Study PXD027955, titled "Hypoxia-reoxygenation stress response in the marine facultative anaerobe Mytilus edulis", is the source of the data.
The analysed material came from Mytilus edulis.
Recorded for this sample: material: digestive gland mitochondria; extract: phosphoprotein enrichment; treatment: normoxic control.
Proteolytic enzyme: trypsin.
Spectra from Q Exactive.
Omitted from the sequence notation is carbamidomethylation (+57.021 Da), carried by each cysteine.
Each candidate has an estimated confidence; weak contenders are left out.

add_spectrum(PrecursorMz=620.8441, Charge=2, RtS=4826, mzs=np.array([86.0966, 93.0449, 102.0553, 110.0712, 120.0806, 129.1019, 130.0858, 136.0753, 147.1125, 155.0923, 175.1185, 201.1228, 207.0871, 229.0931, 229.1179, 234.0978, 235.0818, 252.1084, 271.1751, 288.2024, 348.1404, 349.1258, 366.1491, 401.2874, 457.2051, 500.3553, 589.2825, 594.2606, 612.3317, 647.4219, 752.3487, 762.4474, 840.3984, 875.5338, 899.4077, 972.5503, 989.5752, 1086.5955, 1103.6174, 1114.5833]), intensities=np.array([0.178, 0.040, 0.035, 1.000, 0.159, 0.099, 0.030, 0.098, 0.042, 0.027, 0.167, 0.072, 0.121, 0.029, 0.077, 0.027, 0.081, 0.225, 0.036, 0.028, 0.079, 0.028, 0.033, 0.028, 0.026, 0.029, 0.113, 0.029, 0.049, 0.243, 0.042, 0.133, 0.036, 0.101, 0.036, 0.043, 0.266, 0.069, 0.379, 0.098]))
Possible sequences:
  HNNLDFVIIR	0.99
Modified residues: none; Calculated mass: 1239.6724 Da; Error: +1.0 ppm; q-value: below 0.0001; Protein: Isocitrate dehydrogenase [NAD] subunit, mitochondrial (MEDL_6289, A0A8S3Q4Y3); Observed mass: 1239.674 Da; Residues the ladder does not order: none
Fragment annotation:
- 86.0966: imm L/I
- 110.0712: imm H
- 120.0806: imm F
- 175.1185: y1
- 201.1228: internal LD-CO
- 229.0931: internal NN
- 229.1179: internal LD
- 234.0978: b2-H2O
- 235.0818: b2-NH3
- 252.1084: b2
- 271.1751: y2-NH3
- 288.2024: y2
- 348.1404: b3-H2O
- 349.1258: b3-NH3
- 366.1491: b3
- 401.2874: y3
- 457.2051: internal NNLD
- 500.3553: y4
- 594.2606: b5
- 612.3317: parent-NH3++
- 647.4219: y5
- 762.4474: y6
- 840.3984: b7
- 875.5338: y7
- 972.5503: y8-NH3
- 989.5752: y8
- 1086.5955: y9-NH3
- 1103.6174: y9